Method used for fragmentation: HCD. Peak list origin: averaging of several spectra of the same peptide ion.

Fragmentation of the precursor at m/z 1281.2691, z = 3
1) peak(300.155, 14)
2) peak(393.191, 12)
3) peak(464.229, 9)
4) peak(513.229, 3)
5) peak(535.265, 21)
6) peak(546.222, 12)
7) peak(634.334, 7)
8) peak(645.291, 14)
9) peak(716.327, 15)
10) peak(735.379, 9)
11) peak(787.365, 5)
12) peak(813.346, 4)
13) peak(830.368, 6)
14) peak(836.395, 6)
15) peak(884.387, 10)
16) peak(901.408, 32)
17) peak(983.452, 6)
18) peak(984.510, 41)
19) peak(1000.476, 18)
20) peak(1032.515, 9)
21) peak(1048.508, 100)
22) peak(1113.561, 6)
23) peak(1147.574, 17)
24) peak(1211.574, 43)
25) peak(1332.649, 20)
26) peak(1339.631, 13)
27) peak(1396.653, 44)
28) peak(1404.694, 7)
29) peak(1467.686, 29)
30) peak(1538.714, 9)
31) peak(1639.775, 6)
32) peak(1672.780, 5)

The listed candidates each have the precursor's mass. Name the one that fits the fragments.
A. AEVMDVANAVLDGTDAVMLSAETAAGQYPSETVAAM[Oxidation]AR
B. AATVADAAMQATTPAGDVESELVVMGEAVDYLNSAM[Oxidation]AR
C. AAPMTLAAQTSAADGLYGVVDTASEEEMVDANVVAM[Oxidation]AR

Answer: A (AEVMDVANAVLDGTDAVMLSAETAAGQYPSETVAAM[Oxidation]AR).

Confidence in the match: firm, 99%
Annotated peaks:
y3+: 393.191
y4+: 464.229
y5+: 535.265
y6+: 634.334
y7+: 735.379
y10+: 1048.508
y11+: 1211.574
y12+: 1339.631
y13+: 1396.653
y14+: 1467.686
y15+: 1538.714
y16+: 1639.775
b3+: 300.155
b5+: 546.222
b6+: 645.291
b7+: 716.327
b8+: 830.368
b9+: 901.408
b10+: 1000.476
b11+: 1113.561
y10-CH4SO+: 984.510
y11-CH4SO+: 1147.574
y13-CH4SO+: 1332.649
b8-NH3+: 813.346
b9-NH3+: 884.387
b10-NH3+: 983.452